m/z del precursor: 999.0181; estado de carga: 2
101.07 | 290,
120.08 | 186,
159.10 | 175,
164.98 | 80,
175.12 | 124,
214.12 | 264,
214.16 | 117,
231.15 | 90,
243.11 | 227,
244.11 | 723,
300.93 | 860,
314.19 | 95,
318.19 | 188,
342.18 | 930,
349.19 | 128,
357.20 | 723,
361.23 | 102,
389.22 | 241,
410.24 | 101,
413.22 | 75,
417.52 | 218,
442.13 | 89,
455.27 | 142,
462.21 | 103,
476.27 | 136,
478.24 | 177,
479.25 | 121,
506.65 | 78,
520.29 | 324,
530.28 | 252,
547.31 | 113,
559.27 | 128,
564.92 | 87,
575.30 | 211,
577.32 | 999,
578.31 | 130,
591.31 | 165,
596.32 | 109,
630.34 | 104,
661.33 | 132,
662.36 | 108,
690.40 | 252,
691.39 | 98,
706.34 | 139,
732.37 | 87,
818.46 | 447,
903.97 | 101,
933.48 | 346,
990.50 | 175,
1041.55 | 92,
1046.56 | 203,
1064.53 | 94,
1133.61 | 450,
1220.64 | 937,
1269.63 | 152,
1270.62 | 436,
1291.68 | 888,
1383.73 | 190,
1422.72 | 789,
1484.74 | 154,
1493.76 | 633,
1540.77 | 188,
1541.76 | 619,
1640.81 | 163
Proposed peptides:
1. WGLFAMASSLDQIGPFTR: very strong, 99%
Calculated mass: 1995.9877 Da
Precursor error: +17.0 ppm
Matched intensity: 57%
Cleavages seen: 14 of 17
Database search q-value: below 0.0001
Measured neutral mass: 1996.022 Da
Order not fixed by the main ion series: W1-G2, P15-T17
Assignments:
175.12  y1
520.29  y4
577.32  y5
690.40  y6
818.46  y7
933.48  y8
1046.56  y9
1133.61  y10
1220.64  y11
1291.68  y12
1422.72  y13
1493.76  y14
1640.81  y15
244.11  b2
357.20  b3
575.30  b5
706.34  b6
1064.53  b10
547.31  a5
990.50  precursor-NH3++
318.19  int GLF
389.22  int GLFA
101.07  imm(Q)
120.08  imm(F)
159.10  imm(W)

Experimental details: Recorded for this sample: material: bacterial cells; medium: meat simulation medium; time: exponential growth phase. Digest: trypsin. Spectra were acquired by HCD fragmentation; the instrument was Q Exactive HF-X.